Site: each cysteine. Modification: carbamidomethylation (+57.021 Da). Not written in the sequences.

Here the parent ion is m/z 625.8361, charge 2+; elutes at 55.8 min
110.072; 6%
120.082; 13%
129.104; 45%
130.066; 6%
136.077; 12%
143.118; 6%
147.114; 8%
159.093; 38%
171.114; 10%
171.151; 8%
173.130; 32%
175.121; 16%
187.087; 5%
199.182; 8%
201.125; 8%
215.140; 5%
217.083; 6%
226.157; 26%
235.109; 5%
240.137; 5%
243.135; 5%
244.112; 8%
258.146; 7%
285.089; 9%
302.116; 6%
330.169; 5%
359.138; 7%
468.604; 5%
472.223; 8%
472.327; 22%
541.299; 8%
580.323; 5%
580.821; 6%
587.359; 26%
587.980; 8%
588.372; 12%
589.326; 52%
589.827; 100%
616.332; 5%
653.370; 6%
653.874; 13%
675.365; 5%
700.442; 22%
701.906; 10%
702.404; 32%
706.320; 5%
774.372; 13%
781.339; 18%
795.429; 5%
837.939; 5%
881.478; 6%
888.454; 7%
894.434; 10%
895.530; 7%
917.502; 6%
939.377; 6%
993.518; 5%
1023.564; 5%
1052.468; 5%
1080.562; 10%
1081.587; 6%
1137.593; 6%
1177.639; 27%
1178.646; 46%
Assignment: LGGDLGTYVIN(+0.98)K
Probability: 0.40
Precursor neutral mass: 1249.658 Da
Labelled peaks:
110.072; 6% ?
120.082; 13% ?
129.104; 45% y(1)-H2O
130.066; 6% ?
136.077; 12% immonium Y
143.118; 6% a(2)
147.114; 8% y(1)
159.093; 38% ?
171.114; 10% b(2)
171.151; 8% ?
173.130; 32% ?
175.121; 16% ?
187.087; 5% ?
199.182; 8% ?
201.125; 8% ?
215.140; 5% ?
217.083; 6% ?
226.157; 26% ?
235.109; 5% ?
240.137; 5% ?
243.135; 5% ?
244.112; 8% ?
258.146; 7% ?
285.089; 9% ?
302.116; 6% ?
330.169; 5% ?
359.138; 7% ?
468.604; 5% ?
472.223; 8% ?
472.327; 22% ?
541.299; 8% ?
580.323; 5% ?
580.821; 6% ?
587.359; 26% ?
587.980; 8% ?
588.372; 12% ?
589.326; 52% ?
589.827; 100% ?
616.332; 5% ?
653.370; 6% ?
653.874; 13% ?
675.365; 5% ?
700.442; 22% ?
701.906; 10% ?
702.404; 32% ?
706.320; 5% ?
774.372; 13% ?
781.339; 18% ?
795.429; 5% y(7)
837.939; 5% ?
881.478; 6% ?
888.454; 7% ?
894.434; 10% ?
895.530; 7% ?
917.502; 6% ?
939.377; 6% ?
993.518; 5% ?
1023.564; 5% ?
1052.468; 5% ?
1080.562; 10% y(10)
1081.587; 6% ?
1137.593; 6% y(11)
1177.639; 27% ?
1178.646; 46% ?

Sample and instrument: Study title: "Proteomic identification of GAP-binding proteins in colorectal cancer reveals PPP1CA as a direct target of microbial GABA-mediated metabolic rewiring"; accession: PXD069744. Organism of origin: Homo sapiens. enzyme=trypsin. The fragmentation method was HCD, and the measurements were made on Orbitrap Fusion Lumos.